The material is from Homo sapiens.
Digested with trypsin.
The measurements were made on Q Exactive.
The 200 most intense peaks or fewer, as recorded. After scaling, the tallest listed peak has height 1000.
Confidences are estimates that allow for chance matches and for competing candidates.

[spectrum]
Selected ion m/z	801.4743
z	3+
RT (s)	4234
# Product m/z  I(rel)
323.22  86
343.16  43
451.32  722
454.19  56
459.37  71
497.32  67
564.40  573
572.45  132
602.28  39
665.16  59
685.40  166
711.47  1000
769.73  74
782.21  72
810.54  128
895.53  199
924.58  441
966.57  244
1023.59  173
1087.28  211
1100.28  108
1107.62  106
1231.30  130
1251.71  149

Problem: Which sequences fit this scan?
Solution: INRLSTPIAGLDNINVFLK[TMTpro]
Certainty: very strong

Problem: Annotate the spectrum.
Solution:
| m/z | ion |
|---|---|
| 343.16 | internal LDN |
| 451.32 | y1 |
| 497.32 | b4 |
| 564.40 | y2 |
| 685.40 | b6 |
| 711.47 | y3 |
| 810.54 | y4 |
| 895.53 | b8 |
| 924.58 | y5 |
| 966.57 | b9 |
| 1023.59 | b10 |
| 1251.71 | b12 |

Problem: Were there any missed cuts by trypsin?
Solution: 1, on the C-terminal side of R3.

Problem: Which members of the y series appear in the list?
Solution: y1, y2, y3, y4 and y5.

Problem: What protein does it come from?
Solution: LIM domain only protein 7 (LMO7, Q8WWI1), residues 112 to 130.

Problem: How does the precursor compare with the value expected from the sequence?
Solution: Calc. m/z 801.4745, error -0.3 ppm.